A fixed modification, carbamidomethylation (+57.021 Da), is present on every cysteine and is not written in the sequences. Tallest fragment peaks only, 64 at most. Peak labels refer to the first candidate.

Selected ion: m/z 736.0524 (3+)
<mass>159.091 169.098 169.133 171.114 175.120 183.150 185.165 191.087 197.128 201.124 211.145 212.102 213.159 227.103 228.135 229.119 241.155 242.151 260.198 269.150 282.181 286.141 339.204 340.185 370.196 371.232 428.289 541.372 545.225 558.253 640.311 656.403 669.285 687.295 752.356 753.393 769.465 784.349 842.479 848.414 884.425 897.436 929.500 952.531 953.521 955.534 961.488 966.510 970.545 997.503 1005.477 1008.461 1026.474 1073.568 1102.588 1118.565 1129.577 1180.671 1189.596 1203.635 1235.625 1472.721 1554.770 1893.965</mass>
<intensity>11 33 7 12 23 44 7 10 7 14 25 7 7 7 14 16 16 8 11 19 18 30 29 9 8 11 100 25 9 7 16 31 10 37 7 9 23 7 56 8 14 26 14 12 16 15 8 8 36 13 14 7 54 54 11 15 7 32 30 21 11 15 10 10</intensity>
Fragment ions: 260.198 = y2 | 428.289 = y4 | 541.372 = y5 | 656.403 = y6 | 842.479 = y7 | 970.545 = y8 | 1180.671 = y10 | 558.253 = b6 | 687.295 = b7 | 784.349 = b8 | 897.436 = b9 | 1026.474 = b10 | 952.531 = y8-H2O | 953.521 = y8-NH3 | 669.285 = b7-H2O | 1008.461 = b10-H2O | 169.098 = internal PA | 183.150 = internal PL-CO | 201.124 = internal DI-CO | 211.145 = internal PL | 227.103 = internal EP | 229.119 = internal DI | 242.151 = internal LQ | 282.181 = internal IPA | 339.204 = internal PLQ | 340.185 = internal EPL | 640.311 = internal PLQWD | 753.393 = internal PLQWDI | 159.091 = imm. W
Putative IDs:
1. AAGDDKEPLEPLQWDIPAIK [0.99]
Mass error: +1.6 ppm
Intensity explained: 59%
Bond coverage: 11 of 19
From protein: Thermophilic serine proteinase (SRIMR7_31970, A0ABY3Z8Z8)
Protein positions: 149-168
Protein's organism: Streptomyces rimosus
Neutral mass: 2205.135 Da
Peptide ends: one end was not made by the enzyme
Order taken from the database: A1-K6, P11-L12, P17-A18, I19-K20

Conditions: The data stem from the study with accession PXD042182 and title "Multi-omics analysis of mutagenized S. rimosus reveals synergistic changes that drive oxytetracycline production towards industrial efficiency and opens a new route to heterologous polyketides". The sample comes from Streptomyces rimosus subsp. rimosus. Experimental condition: material: cells. The proteins underwent trypsin digestion. The mass spectrometer used for acquisition was Q Exactive HF. Fragment m/z values are singly charged equivalents where a charge could be assigned, and as recorded otherwise.